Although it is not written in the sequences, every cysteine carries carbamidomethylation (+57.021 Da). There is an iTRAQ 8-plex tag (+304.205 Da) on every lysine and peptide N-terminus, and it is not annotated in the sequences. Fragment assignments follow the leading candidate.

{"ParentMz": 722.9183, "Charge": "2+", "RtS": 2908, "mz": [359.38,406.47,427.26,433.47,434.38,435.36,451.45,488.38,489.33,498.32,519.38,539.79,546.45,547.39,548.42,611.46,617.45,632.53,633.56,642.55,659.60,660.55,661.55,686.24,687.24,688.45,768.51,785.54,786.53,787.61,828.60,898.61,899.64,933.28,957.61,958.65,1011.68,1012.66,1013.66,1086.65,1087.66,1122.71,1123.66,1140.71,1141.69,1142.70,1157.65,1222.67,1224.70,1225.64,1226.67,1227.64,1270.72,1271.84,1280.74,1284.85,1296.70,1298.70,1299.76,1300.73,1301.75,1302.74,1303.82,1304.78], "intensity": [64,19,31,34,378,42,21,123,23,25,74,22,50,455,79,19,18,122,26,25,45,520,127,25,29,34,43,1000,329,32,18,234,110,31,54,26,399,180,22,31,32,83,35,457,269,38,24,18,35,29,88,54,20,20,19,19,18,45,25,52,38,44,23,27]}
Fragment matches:
359.38  y3
488.38  y4
617.45  y5
688.45  y6
785.54  y7
898.61  y8
1011.68  y9
434.38  b1
547.39  b2
660.55  b3
828.60  b5
957.61  b6
1086.65  b7
1157.65  b8
1270.72  b9
768.51  y7-17
642.55  b3-18
519.38  a2
632.53  a3
435.36  b1 isotope
489.33  y4 isotope
548.42  b2 isotope
661.55  b3 isotope
786.53  y7 isotope
899.64  y8 isotope
958.65  b6 isotope
1012.66  y9 isotope
1271.84  b9 isotope
Peptide call: ELIPAEEALR
Confidence in the match: very strong
Mods: only the fixed ones
Error: -1.3 ppm
Observed mass: 1443.822 Da
Order taken from the database: none

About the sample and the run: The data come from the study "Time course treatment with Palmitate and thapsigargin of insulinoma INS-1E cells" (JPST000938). The biological material was derived from Rattus rattus. Recorded for this sample: material: INS-1E insulinoma cells; strain: INS-1E. Enzyme used for proteolysis: trypsin. The spectra come from LTQ Orbitrap Velos, and fragmentation was by CID. Fragment masses are of low resolution, good to about 0.5 m/z.